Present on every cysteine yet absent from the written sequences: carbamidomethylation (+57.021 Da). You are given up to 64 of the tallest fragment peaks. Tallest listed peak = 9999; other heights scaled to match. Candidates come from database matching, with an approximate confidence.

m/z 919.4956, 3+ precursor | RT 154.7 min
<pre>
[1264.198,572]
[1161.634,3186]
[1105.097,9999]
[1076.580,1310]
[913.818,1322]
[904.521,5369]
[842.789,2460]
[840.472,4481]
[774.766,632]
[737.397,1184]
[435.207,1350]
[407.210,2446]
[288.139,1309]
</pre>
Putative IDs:
#1 VMGFIGGTADKPAPITDKEAEAILRR	tentative
Observed mass: 2755.465 Da
Marked peaks: y15++ at 840.472, y16++ at 904.521, y20++ at 1076.580, y21++ at 1105.097, y22++ at 1161.634, y24+++ at 842.789, b3+ at 288.139, b4+ at 435.207, a4+ at 407.210, parent-NH3+++ at 913.818

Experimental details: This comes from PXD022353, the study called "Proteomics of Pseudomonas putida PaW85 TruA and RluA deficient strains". Origin (species): Pseudomonas putida KT2440. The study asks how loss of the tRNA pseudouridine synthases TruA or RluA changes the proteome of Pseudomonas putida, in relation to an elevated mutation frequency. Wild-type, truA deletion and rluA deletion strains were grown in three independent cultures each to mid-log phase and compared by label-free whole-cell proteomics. For digestion, trypsin was used. The instrument was LTQ Orbitrap XL.